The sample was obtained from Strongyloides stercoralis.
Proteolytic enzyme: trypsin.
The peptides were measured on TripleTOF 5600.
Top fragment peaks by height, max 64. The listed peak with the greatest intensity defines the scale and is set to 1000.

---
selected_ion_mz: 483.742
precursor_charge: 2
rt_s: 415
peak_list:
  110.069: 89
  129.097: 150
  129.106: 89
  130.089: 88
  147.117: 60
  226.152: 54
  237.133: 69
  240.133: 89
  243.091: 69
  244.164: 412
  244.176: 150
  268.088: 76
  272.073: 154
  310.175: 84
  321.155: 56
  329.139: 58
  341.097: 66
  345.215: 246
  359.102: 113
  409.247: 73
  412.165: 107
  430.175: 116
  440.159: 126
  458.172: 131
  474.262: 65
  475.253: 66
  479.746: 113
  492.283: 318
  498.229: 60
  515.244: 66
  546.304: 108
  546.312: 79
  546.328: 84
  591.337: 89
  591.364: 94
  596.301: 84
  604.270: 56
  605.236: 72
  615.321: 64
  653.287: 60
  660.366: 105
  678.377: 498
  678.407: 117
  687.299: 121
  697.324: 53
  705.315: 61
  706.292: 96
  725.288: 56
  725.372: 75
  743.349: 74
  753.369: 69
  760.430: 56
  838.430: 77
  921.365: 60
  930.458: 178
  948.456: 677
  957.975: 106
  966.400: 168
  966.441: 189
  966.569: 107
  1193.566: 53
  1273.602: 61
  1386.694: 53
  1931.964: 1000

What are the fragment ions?
ion	m/z
y2	244.164
y3	345.215
y4	492.283
y6	678.377
y4-18	474.262
y4-17	475.253
y6-18	660.366
b2-17	272.073
b3-17	359.102
b4-17	458.172
b5-17	605.236
b6-18	705.315
b6-17	706.292

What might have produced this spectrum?
QC(+57.02)SVFTPK 0.99

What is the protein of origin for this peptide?
Col_cuticle_N domain-containing protein (A0AAF5DCV6), residues 1418 to 1425 (shared; other genes: 1).

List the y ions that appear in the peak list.
y2, y3, y4 and y6.

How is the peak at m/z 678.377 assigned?
What appears at m/z 678.377 is y6, namely the last 6 residues (SVFTPK), charge 1+.

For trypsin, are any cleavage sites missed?
There are none.